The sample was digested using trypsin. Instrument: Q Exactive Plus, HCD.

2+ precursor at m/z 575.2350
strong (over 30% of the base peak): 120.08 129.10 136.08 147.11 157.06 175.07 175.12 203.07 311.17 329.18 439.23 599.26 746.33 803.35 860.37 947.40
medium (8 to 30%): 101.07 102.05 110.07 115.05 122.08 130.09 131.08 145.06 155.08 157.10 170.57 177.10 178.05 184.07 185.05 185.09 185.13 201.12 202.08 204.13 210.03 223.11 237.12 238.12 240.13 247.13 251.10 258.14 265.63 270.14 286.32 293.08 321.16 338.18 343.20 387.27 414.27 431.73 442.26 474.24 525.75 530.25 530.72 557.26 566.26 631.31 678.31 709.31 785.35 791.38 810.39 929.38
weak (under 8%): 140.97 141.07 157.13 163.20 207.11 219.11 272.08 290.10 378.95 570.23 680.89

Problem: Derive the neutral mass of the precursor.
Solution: First m/z − 1.00728, then × 2: 1148.455 Da.

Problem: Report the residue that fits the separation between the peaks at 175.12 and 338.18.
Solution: Taking the difference yields 163.06, in agreement with tyrosine (Y), residue mass 163.06.

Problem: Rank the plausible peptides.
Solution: SDSGGFC(cam)TYR
Probability correct: 0.99

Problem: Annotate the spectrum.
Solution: {"GG internal": 115.05, "imm(F)": 120.08, "imm(Y)": 136.08, "SG internal": 145.06, "a2": 175.07, "y1": 175.12, "SGG-H2O internal": 184.07, "b2-H2O": 185.05, "SGG internal": 202.08, "b2": 203.07, "b3-H2O": 272.08, "b3": 290.10, "y2-NH3": 321.16, "y2": 338.18, "y3": 439.23, "y4": 599.26, "y5": 746.33, "y6": 803.35, "y7": 860.37, "y8-H2O": 929.38, "y8": 947.40}

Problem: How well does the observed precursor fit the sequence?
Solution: theoretical_mz=575.2351; error=-0.2 ppm.

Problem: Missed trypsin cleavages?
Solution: Missed sites: 0.

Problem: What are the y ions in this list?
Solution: y1, y2, y3, y4, y5, y6, y7 and y8.

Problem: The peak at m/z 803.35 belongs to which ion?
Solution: The peak at m/z 803.35 is the ion y6, which here means the last 6 residues (GFCTYR), charge 1+.